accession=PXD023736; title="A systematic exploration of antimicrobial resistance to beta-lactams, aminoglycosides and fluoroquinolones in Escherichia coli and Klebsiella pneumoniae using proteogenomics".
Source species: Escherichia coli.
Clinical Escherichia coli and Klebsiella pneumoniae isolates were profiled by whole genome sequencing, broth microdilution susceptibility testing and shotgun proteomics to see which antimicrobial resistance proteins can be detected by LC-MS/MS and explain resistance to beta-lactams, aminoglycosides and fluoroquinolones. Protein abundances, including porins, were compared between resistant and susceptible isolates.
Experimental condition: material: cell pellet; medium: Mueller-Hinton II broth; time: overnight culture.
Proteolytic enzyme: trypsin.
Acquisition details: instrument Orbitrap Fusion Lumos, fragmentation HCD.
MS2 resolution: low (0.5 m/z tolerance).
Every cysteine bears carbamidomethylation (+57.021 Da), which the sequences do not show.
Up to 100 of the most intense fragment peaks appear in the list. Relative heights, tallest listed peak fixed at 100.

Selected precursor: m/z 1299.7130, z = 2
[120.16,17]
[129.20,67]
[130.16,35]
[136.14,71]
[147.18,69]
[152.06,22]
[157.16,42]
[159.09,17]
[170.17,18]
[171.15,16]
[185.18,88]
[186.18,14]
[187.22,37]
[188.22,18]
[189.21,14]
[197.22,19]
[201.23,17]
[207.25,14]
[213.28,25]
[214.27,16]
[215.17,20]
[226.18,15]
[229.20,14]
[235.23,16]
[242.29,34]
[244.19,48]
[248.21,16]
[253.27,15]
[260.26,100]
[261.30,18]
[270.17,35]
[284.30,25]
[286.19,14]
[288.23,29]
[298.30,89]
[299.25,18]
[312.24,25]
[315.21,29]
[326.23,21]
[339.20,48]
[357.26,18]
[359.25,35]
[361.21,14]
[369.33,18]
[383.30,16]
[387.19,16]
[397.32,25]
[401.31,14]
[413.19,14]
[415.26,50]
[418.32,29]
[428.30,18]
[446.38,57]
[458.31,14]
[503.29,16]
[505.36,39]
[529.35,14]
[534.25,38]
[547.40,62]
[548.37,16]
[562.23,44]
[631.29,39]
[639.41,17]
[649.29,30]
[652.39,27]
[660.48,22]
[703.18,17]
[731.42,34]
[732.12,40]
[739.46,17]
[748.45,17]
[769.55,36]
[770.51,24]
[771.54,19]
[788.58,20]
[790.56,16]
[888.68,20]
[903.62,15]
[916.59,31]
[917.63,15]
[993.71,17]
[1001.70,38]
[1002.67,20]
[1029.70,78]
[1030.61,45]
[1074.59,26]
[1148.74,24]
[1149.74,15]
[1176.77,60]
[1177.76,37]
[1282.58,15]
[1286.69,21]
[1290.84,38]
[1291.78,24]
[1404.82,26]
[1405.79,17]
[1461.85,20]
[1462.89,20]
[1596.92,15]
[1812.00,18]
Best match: ALIVTDRFLFNNGYADQITSVLK
Probability correct: 90%
Mods: none | Theoretical neutral mass: 2597.3853 Da | Explained intensity: 50% | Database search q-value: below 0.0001 | Precursor neutral mass: 2597.411 Da | Order not fixed by the main ion series: A1-L2, T5-D6, Y14-A15
Fragment assignments:
imm. F	120.16
y1-H2O	129.20
imm. Y	136.14
y1	147.18
a2	157.16
b2	185.18
y2-H2O	242.29
y2	260.26
a3	270.17
b3	298.30
y3	359.25
a4	369.33
b4	397.32
y4	446.38
y5	547.40
y5 isotope	548.37
y6	660.48
b12++ or y13-H2O++	703.18
b13++	731.42
b7	769.55
y7	788.58
a8	888.68
y8	903.62
b8	916.59
b8 isotope	917.63
y17++	993.71
a9	1001.70
b9	1029.70
b9 isotope	1030.61
a10	1148.74
b10	1176.77
b10 isotope	1177.76
b12	1404.82
b13	1461.85
b13 isotope	1462.89
a14	1596.92
y16-H2O	1812.00